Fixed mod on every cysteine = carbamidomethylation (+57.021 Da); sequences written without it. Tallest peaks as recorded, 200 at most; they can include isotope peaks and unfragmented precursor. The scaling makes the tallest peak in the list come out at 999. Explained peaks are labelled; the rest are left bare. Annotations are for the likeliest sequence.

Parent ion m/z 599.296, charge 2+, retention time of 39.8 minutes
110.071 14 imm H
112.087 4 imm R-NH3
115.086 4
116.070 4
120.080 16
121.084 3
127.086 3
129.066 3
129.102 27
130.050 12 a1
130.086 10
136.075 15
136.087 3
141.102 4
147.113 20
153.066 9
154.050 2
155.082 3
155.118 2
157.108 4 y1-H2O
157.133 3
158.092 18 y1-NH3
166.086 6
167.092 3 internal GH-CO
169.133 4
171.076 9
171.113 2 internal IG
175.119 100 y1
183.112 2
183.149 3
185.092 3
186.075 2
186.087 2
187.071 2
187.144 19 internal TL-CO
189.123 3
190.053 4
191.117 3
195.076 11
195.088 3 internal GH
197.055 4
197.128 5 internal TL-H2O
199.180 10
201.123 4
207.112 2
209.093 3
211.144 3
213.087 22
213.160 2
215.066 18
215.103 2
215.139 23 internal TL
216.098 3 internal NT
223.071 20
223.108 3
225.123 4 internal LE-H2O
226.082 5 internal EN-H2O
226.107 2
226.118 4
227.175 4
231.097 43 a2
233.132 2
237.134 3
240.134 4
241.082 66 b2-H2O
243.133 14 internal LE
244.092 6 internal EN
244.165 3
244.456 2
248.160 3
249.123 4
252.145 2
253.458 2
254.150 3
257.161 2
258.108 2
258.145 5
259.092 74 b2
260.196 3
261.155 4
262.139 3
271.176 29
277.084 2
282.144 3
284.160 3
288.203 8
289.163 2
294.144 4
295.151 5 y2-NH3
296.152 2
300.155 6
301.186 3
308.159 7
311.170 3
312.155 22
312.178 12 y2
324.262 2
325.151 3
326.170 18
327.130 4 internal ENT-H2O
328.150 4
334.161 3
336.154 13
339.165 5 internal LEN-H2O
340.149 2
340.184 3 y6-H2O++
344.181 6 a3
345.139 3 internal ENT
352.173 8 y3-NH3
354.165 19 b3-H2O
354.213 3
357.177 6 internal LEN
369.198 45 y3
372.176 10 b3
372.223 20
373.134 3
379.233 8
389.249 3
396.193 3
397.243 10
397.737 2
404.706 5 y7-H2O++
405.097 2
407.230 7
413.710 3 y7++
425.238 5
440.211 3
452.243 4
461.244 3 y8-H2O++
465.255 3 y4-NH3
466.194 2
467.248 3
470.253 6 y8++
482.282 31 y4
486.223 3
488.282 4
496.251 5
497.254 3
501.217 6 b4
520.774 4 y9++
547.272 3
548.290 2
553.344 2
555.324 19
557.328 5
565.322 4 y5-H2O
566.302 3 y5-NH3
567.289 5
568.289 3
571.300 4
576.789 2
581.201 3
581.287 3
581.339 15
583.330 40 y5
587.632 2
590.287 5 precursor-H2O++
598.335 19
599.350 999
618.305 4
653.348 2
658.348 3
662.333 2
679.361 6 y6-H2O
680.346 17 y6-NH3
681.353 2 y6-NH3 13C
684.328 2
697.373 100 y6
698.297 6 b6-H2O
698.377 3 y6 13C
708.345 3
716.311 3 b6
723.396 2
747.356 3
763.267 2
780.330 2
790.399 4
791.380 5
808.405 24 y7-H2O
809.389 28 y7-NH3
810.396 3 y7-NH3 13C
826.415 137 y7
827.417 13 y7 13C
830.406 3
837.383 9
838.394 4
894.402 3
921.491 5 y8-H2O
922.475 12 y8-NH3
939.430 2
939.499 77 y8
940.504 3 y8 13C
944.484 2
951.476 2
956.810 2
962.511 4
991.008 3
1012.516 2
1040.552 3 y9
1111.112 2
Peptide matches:
- [Acetyl]-DTLENTIGHR [confident, 99%]
Modifications: acetylation on the N-terminus
Formula: C49H80N16O19
Theoretical neutral mass: 1196.5786 Da
Backbone bonds with an ion: 9 of 9
Protein match: Enoyl-CoA delta isomerase 1, mitochondrial (ECI1, P42126)
Location: 191-200
Taxon: Homo sapiens

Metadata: The sample analysed here came from Homo sapiens. Conditions of this sample: clinical group: histologically normal; time: adult; material: rectum; extract: SDS-PAGE gel protein fractionation; method: gel fractionation, LTQ Orbitrap Elite; fraction: 20. The sample was digested using trypsin. For these spectra the fragmentation method was HCD.